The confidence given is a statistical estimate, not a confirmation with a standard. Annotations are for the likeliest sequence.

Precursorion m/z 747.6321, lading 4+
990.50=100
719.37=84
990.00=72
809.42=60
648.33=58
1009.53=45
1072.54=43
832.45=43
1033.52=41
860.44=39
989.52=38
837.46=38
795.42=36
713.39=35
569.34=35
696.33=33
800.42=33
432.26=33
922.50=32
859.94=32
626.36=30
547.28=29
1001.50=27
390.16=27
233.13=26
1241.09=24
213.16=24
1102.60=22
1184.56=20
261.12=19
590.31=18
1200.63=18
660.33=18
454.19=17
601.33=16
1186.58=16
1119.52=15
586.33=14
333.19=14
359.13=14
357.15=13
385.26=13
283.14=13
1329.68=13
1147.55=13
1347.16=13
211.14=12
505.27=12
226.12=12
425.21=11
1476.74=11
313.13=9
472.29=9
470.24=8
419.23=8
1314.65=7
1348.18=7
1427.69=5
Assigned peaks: 385.26: y3; 472.29: y4; 569.34: y5; 626.36: y6; 713.39: y7; 800.42: y8; 1001.50: y10; 1072.54: y11; 1200.63: y12; 1329.68: y13; 1476.74: y14; 795.42: y15²⁺; 859.94: y16²⁺; 990.00: y18²⁺; 660.33: y18³⁺; 1033.52: y19²⁺; 696.33: b7; 809.42: b8; 922.50: b9; 1009.53: b10; 505.27: b10²⁺; 226.12: b2-NH3; 419.23: b4-H2O; 211.14: internal PL; 233.13: internal PY-CO; 261.12: internal PY; 390.16: internal PYE; 860.44: y16²⁺ 13C; 990.50: y18²⁺ 13C
Proposed sequence: KNPPSGDLLSPYELFEKANSSSGPSPLR (confident)
Modifications: none
Formula: C132H207N35O44
Error: -1.4 ppm
Explained intensity: 58%
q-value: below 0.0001
From protein: BEN domain-containing protein 3 (Bend3, Q6PAL0)
Residues: 140-167
Observed mass: 2986.499 Da
Order taken from the database: K1-D7, P11-Y12, N19-S20, P26-R28
Probable second peptide in the scan: VLLMELEEARGNHVIRDEEVSSADISSSSEVISQHLVSYR, 6+, precursor 748.21. Ions: 213.16: b2; 425.21: y3; 586.33: b5; 989.52: y8; 1102.60: y9

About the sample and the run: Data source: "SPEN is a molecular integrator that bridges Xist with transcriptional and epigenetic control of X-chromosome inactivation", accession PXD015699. The sample is from Mus musculus. The sample: material: nuclear extract; extract: GFP-trap immunoprecipitate. Digested with trypsin. Precursors were fragmented using HCD; instrument: Q Exactive HF-X.